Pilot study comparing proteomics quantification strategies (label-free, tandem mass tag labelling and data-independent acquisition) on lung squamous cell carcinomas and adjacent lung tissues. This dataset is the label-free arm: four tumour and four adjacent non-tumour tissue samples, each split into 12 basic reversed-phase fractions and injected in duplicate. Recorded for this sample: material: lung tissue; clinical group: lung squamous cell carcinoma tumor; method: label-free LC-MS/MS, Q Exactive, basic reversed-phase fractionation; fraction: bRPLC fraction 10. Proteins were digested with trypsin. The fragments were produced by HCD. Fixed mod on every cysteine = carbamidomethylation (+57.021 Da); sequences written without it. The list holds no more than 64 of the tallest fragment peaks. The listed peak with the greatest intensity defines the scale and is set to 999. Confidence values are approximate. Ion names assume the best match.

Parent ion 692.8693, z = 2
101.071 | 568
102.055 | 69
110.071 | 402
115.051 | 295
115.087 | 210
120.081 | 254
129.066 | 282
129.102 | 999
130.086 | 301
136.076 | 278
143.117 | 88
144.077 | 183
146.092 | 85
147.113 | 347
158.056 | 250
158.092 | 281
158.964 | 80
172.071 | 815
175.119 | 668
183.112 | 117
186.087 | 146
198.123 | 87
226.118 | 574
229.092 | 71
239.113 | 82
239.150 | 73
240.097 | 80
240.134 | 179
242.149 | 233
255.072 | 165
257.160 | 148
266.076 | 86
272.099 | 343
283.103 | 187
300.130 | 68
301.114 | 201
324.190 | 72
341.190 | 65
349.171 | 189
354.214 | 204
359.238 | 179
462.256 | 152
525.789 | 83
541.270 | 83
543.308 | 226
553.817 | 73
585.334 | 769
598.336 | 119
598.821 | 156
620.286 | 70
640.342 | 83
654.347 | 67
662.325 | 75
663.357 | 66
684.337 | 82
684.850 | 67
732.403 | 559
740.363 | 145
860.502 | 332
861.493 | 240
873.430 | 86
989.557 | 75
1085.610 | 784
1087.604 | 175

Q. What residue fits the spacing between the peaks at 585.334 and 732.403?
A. Spacing 147.069 -> phenylalanine (F), residue mass 147.068.

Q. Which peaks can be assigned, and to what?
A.
| m/z | ion |
|---|---|
| 101.071 | immonium Q |
| 102.055 | immonium E |
| 120.081 | immonium F |
| 144.077 | a1 |
| 158.092 | y1-NH3 |
| 172.071 | b1 |
| 175.119 | y1 |
| 283.103 | b2-NH3 |
| 300.130 | b2 |
| 354.214 | internal PQK |
| 359.238 | y3 |
| 543.308 | y9++ |
| 585.334 | y5 |
| 598.336 | y10-H2O++ |
| 598.821 | y10-NH3++ |
| 732.403 | y6 |
| 860.502 | y7 |
| 1085.610 | y9 |

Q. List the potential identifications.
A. [Carbamyl]-QQPQKFPEALR, probability 99%

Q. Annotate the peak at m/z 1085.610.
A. The signal at m/z 1085.610 corresponds to y9, namely the last 9 residues (PQKFPEALR), charge 1+.

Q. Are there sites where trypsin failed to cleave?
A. 1, on the C-terminal side of K5.

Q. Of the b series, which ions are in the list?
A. b1 and b2.

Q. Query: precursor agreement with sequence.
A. The calculated m/z equals 692.8702; accordingly, the error equals -1.3 ppm.